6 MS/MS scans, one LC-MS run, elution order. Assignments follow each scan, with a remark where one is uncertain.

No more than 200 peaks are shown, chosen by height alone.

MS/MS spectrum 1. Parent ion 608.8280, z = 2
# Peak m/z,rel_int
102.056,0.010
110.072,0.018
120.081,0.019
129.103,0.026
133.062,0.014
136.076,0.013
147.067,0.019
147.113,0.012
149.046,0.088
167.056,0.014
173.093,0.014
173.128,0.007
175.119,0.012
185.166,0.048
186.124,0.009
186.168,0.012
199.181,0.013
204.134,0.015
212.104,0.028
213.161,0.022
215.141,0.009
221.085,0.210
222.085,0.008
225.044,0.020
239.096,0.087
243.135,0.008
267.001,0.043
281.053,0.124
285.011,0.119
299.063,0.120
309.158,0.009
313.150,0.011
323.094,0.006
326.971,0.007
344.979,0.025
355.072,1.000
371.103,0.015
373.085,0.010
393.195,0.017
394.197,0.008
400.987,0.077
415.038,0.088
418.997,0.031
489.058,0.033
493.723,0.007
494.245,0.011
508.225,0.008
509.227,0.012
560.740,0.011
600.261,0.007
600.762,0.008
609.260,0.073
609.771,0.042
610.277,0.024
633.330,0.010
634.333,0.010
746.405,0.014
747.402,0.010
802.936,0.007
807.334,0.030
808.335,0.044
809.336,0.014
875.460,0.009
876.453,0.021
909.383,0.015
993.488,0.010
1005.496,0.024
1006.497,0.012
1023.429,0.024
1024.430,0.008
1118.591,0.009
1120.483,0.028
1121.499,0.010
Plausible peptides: unassigned

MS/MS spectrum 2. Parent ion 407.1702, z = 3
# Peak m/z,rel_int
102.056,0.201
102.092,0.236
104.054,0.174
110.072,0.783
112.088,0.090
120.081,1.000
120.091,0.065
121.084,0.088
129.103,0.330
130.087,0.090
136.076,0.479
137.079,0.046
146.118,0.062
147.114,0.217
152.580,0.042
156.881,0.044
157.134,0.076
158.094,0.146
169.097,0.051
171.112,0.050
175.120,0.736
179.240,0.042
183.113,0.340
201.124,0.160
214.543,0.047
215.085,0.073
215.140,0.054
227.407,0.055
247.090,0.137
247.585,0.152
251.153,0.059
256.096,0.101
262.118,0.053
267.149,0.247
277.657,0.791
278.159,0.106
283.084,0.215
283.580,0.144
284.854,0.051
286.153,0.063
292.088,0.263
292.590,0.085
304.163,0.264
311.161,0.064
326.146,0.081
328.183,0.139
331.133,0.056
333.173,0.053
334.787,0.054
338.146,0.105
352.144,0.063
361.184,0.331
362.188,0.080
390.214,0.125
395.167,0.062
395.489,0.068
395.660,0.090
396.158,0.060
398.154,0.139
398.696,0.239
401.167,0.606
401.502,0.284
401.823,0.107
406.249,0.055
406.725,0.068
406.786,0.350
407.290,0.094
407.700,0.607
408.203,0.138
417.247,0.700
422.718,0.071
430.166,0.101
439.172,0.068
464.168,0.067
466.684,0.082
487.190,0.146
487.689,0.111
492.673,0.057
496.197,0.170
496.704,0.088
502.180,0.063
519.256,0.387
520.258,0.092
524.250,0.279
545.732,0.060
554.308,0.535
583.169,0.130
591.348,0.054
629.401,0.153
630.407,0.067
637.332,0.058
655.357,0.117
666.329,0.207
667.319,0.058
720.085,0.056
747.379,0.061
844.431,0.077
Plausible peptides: no reliable match

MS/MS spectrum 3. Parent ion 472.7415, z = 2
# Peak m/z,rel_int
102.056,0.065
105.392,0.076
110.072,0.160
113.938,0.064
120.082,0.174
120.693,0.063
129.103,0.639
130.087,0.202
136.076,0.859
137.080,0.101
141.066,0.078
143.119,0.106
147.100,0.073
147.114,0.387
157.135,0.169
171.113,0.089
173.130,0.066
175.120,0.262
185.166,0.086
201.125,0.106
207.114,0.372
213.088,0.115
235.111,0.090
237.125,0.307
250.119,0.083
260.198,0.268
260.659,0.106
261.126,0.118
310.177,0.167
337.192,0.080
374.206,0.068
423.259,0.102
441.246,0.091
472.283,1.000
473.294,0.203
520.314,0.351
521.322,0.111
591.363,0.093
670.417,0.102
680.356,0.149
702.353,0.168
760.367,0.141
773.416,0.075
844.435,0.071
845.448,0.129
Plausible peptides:
1. TYEQLYK - medium, 80%
2. something unlisted - very low, 20%
Peak annotations:
102.056  imm E
129.103  y1-H2O
130.087  y1-NH3
136.076  imm Y
137.080  imm Y isotope
147.114  y1
237.125  a2
310.177  y2
423.259  y3
680.356  y5

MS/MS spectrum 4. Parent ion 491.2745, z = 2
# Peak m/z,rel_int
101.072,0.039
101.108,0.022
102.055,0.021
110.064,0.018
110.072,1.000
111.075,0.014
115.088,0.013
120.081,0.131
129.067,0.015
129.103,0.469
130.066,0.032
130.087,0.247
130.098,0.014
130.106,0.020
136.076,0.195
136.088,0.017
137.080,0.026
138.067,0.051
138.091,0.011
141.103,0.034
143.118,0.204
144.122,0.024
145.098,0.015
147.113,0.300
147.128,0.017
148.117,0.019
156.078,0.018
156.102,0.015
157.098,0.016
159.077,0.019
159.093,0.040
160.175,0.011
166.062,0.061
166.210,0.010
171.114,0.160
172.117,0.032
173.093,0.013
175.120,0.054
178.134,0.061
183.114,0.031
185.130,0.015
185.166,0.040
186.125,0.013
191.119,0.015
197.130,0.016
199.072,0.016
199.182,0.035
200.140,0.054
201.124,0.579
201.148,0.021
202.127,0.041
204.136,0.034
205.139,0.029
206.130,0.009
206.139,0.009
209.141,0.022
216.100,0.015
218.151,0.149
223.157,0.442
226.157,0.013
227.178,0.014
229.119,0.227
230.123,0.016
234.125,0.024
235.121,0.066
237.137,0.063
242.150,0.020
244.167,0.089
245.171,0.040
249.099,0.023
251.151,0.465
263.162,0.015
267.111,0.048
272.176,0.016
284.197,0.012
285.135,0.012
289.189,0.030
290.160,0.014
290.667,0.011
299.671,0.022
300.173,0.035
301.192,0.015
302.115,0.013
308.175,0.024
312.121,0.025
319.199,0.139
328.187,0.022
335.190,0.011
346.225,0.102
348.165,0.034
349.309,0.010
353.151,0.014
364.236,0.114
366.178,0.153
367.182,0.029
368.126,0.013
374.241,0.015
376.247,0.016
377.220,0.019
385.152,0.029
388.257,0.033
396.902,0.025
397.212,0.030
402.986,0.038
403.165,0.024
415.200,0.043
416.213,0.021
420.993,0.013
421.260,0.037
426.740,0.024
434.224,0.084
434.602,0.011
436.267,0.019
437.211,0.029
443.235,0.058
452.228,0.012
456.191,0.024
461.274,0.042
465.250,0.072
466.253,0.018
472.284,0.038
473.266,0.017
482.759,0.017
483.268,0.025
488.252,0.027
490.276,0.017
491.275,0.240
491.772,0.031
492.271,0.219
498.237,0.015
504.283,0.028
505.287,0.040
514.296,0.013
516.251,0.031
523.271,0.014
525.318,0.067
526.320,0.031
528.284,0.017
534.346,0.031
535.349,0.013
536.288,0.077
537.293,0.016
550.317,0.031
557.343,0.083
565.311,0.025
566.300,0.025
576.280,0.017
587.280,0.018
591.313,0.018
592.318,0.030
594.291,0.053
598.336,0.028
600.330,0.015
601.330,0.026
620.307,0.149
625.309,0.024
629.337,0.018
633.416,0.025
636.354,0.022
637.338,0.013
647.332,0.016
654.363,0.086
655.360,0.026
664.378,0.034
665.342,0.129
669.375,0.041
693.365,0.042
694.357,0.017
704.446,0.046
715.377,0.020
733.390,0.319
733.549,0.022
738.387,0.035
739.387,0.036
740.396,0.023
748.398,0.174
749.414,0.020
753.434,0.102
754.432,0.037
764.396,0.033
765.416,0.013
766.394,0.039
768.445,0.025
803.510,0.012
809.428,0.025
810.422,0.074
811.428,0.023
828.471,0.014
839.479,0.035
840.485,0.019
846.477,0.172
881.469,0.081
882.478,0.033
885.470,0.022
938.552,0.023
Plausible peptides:
1. SLIHPDTAK - low, 55%
2. something unlisted - low, 45%
Peak annotations:
101.108  imm K
110.072  imm H
111.075  imm H isotope
129.103  y1-H2O
130.087  y1-NH3
147.113  y1
148.117  y1 isotope
183.114  b2-H2O
200.140  y2-H2O
201.124  b2
202.127  b2 isotope
218.151  y2
301.192  y3-H2O
319.199  y3
364.236  int(LIH)
416.213  y4-H2O
434.224  y4
482.759  prec-NH3++
491.275  prec++
491.772  prec++ isotope
764.396  b7
Another precursor seems to contribute: VAAFSPYPK/2 at m/z 490.27, with b2 171.114, b3 242.150, y2 244.167, y4 504.283, y5 591.313, y6 738.387

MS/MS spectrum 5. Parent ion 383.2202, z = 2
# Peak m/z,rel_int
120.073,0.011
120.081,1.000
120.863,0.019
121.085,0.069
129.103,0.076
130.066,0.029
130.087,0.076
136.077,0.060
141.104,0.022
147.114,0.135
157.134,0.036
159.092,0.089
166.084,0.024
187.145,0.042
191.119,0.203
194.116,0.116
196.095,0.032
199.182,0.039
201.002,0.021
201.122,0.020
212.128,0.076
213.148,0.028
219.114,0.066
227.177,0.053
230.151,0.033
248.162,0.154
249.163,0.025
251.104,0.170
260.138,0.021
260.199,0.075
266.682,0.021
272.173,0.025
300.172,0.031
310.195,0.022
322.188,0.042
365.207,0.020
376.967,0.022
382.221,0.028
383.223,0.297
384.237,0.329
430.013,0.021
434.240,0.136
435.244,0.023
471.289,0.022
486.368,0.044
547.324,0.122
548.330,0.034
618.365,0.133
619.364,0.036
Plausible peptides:
1. FAKNGTK - low, 45%
2. something unlisted - low, 55%
Peak annotations:
120.081  imm F
121.085  imm F isotope
129.103  y1-H2O
130.087  y1-NH3
147.114  y1
191.119  a2
219.114  b2
230.151  y2-H2O
248.162  y2
249.163  y2 isotope
547.324  y5
548.330  y5 isotope
618.365  y6
619.364  y6 isotope

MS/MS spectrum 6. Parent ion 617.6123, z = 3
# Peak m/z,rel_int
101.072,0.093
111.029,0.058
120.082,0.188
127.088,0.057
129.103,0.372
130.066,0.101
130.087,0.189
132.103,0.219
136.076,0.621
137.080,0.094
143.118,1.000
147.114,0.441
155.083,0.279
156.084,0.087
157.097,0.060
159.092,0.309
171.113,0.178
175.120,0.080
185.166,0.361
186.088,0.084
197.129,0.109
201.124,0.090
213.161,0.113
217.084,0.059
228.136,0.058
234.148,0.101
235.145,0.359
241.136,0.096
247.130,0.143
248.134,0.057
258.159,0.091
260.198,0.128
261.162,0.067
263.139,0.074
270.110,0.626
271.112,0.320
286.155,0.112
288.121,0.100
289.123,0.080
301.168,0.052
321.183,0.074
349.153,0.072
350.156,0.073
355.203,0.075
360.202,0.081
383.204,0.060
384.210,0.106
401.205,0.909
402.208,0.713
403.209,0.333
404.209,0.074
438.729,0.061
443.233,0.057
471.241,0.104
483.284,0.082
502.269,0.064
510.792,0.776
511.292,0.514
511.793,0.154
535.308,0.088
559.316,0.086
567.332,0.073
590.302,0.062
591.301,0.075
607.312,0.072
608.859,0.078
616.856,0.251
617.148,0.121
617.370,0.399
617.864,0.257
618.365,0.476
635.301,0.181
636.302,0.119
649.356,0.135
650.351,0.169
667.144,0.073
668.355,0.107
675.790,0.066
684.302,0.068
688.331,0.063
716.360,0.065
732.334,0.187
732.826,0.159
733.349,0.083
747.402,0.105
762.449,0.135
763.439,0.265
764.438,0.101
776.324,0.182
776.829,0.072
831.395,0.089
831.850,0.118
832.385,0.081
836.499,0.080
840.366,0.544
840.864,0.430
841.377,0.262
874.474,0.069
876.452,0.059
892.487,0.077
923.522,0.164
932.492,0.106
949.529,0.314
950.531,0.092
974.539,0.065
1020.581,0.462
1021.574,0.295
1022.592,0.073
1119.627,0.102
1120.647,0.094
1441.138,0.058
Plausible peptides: unidentified

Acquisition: The sample analysed here came from Saccharomyces cerevisiae. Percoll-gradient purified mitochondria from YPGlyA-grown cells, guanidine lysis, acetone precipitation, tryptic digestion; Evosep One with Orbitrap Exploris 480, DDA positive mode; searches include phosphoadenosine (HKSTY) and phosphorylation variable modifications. Experimental condition: material: mitochondria; genotype: fmp40 deletion; method: Orbitrap Exploris 480, DDA positive mode. Proteins were cut into peptides with trypsin. Fragmented using HCD.